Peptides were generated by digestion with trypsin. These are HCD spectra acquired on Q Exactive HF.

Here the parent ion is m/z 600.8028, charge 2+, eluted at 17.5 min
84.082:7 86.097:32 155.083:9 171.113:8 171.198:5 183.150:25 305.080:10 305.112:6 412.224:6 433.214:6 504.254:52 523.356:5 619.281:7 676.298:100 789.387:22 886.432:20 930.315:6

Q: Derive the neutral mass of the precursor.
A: By the relation M = (m/z − 1.00728) × 2, M is 1199.591 Da.

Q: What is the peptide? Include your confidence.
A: LGSGPIGDAGNSR
Reliability: very high, 99%

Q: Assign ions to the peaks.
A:
Imm-L/I: 86.097
int GP: 155.083
b2+: 171.113
b5+: 412.224
y4+: 433.214
y5+: 504.254
y6+: 619.281
y7+: 676.298
y8+: 789.387
y9+: 886.432

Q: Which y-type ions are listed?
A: y4, y5, y6, y7, y8 and y9.

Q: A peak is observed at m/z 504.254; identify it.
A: The signal at m/z 504.254 corresponds to y5+, namely the last 5 residues (AGNSR), charge 1+.

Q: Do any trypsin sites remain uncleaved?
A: No.

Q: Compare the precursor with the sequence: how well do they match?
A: Calculated m/z 600.8020 implies an error of +1.3 ppm.